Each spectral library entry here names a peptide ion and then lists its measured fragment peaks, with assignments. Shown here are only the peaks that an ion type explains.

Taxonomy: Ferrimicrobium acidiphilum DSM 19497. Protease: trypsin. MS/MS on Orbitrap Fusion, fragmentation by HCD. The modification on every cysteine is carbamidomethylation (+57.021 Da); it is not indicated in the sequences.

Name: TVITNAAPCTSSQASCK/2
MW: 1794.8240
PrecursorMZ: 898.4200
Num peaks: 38
173.128 3 a2+
201.124 6 b2+
215.139 2 int IT
216.097 1 int TN
287.136 2 int TNA
314.209 3 b3+
358.172 3 int TNAA
394.176 3 y3+
397.246 1 b4-H2O+
400.221 2 int ITNA
415.257 3 b4+
465.216 2 y4+
511.290 1 b5-H2O+
512.279 1 b5-NH3+
563.240 4 y10++
582.327 6 b6-H2O+
583.316 5 b6-NH3+
593.276 1 y5+
598.758 1 y11++
600.338 7 b6+
653.365 6 b7-H2O+
654.353 6 b7-NH3+
671.376 5 b7+
680.306 2 y6+
741.824 2 y14++
767.338 3 y7+
789.853 2 y15-NH3++
798.367 2 y15++
868.387 2 y8+
889.911 4 prec-NH3++
1028.416 3 y9+
1107.459 3 y10-H2O+
1125.470 100 y10+
1196.507 29 y11+
1267.546 11 y12+
1381.589 9 y13+
1482.635 9 y14+
1595.728 2 y15+
How sure: near certain

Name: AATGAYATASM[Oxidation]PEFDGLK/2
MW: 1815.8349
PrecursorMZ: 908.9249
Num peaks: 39
283.138 8 b4-H2O+
301.151 10 b4+
317.218 9 y3+
344.193 12 a5+
354.179 13 b5-H2O+
372.189 28 b5+
432.244 9 y4+
507.261 8 a6+
517.242 20 b6-H2O+
535.254 18 b6+
578.295 7 a7+
579.313 7 y5+
588.279 18 b7-H2O+
606.288 23 b7+
689.328 17 b8-H2O+
707.337 13 b8+
708.356 6 y6+
760.360 12 b9-H2O+
778.367 8 b9+
805.412 82 y7+
828.887 8 y16-H2O++
847.395 9 b10-H2O+
865.416 6 b10+
876.923 6 prec-CH4SO++
899.930 21 prec-H2O++
952.444 22 y8+
975.486 17 y9-CH4SO+
1039.479 63 y9+
1046.525 8 y10-CH4SO+
1110.517 72 y10+
1193.555 6 y11-H2O+
1211.564 100 y11+
1218.600 20 y12-CH4SO+
1264.588 13 y12-H2O+
1282.601 98 y12+
1381.664 14 y13-CH4SO+
1427.652 9 y13-H2O+
1445.664 62 y13+
1516.709 10 y14+
How sure: near certain